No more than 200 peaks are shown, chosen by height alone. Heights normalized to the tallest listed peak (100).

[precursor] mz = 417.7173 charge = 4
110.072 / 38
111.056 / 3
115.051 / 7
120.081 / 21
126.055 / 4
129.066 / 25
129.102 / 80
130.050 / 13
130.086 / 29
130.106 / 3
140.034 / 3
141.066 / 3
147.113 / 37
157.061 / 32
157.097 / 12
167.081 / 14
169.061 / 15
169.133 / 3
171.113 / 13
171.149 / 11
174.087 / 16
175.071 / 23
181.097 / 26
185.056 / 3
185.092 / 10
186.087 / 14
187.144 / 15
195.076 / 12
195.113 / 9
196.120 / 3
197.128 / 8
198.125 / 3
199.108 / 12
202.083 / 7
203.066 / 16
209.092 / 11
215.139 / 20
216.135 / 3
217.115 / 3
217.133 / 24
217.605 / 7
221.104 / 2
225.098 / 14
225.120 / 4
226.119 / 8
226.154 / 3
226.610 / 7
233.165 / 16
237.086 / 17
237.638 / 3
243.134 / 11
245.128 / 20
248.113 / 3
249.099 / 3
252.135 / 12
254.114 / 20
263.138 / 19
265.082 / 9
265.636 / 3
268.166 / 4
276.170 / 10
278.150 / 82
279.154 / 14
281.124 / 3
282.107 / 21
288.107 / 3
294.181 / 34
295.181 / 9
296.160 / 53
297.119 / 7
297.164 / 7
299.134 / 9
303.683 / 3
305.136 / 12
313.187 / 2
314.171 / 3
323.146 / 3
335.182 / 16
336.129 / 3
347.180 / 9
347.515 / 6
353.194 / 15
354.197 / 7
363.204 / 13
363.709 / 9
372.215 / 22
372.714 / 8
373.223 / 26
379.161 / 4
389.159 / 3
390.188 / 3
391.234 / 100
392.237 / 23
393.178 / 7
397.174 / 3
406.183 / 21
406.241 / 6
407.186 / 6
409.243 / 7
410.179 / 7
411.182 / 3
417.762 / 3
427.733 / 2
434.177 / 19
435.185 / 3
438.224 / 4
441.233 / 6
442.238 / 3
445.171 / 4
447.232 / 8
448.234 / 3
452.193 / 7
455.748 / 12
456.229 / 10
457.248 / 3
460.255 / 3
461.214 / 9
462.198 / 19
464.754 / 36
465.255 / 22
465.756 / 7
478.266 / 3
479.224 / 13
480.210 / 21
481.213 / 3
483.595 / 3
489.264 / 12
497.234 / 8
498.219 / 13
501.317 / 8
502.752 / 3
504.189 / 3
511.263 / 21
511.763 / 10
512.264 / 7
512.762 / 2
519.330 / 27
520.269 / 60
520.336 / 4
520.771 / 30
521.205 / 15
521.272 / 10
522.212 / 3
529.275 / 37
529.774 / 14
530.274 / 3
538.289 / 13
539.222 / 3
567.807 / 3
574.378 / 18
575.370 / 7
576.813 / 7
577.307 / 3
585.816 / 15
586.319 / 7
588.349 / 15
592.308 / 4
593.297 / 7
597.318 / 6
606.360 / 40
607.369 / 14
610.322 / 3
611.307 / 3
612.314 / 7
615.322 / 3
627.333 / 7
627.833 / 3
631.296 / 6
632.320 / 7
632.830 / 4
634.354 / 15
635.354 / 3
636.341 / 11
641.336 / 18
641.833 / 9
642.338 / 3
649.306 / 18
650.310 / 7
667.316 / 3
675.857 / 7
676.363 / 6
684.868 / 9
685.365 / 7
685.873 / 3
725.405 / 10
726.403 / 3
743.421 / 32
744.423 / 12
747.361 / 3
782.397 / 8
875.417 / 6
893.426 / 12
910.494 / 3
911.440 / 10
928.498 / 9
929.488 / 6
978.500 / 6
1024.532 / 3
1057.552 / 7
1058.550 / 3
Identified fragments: 147.11 -> y1; 294.18 -> y2; 391.23 -> y3; 196.12 -> y3^2+; 519.33 -> y4; 606.36 -> y5; 303.68 -> y5^2+; 743.42 -> y6; 372.22 -> y6^2+; 928.50 -> y8; 464.75 -> y8^2+; 1057.55 -> y9; 529.28 -> y9^2+; 585.82 -> y10^2+; 636.34 -> y11^2+; 684.87 -> y12^2+; 489.26 -> y13^3+; 203.07 -> b2; 397.17 -> b4; 498.22 -> b5; 611.31 -> b6; 129.10 -> y1-18; 130.09 -> y1-17; 276.17 -> y2-18; 373.22 -> y3-18; 501.32 -> y4-18; 588.35 -> y5-18; 725.41 -> y6-18; 363.20 -> y6-18^2+; 427.73 -> y7-17^2+; 910.49 -> y8-18; 455.75 -> y8-18^2+; 520.27 -> y9-18^2+; 576.81 -> y10-18^2+; 577.31 -> y10-17^2+; 627.33 -> y11-18^2+; 675.86 -> y12-18^2+; 185.06 -> b2-18; 282.11 -> b3-18; 379.16 -> b4-18; 480.21 -> b5-18; 593.30 -> b6-18; 175.07 -> a2; 157.10 -> int SP-28; 167.08 -> int SP-18; 171.11 -> int PT-28; 181.10 -> int PT-18; 185.09 -> int SP; 186.09 -> int GQ; 187.14 -> int TL-28; 195.11 -> int PP; 197.13 -> int TL-18; 198.13 -> int SK-18; 199.11 -> int PT; 215.14 -> int TL; 216.14 -> int SK; 217.13 -> int PF-28; 225.10 -> int HS; 226.15 -> int KP; 243.13 -> int LE; 245.13 -> int PF; 278.15 -> int PPT-18; 296.16 -> int PPT; 313.19 -> int SKP; 323.15 -> int GQH; 335.18 -> int HSK-18; 353.19 -> int HSK; 409.24 -> int PPTL; 410.18 -> int GQHS; 441.23 -> int PTLE; 460.26 -> int SKPF; 538.29 -> int PPTLE; 110.07 -> immonium H; 120.08 -> immonium F; 130.11 -> y1-18 isotope; 279.15 -> int PPT-18 isotope; 297.16 -> int PPT isotope; 354.20 -> int HSK isotope; 363.71 -> y6-18^2+ isotope; 372.71 -> y6^2+ isotope; 392.24 -> y3 isotope; 411.18 -> int GQHS isotope; 442.24 -> int PTLE isotope; 465.26 -> y8^2+ isotope; 465.76 -> y8^2+ 2nd isotope; 481.21 -> b5-18 isotope; 520.34 -> y4 isotope; 520.77 -> y9-18^2+ isotope; 521.27 -> y9-18^2+ 2nd isotope; 529.77 -> y9^2+ isotope; 530.27 -> y9^2+ 2nd isotope; 586.32 -> y10^2+ isotope; 607.37 -> y5 isotope; 627.83 -> y11-18^2+ isotope; 676.36 -> y12-18^2+ isotope; 685.37 -> y12^2+ isotope; 685.87 -> y12^2+ 2nd isotope; 726.40 -> y6-18 isotope; 744.42 -> y6 isotope; 1058.55 -> y9 isotope
Proposed peptide: N[Deamidated]SPPTLEGQHSKPFK [0.55] or NSPPTLEGQHSKPFK isolated at M+1 [0.40]
Deamidation and a 13C precursor both add about 1 Da.
From protein: Serine/threonine-protein kinase 25 (STK25, O00506)
Location: 230-244

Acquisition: Sample source (organism): Homo sapiens. Cleaved with trypsin. Precursors were fragmented using HCD.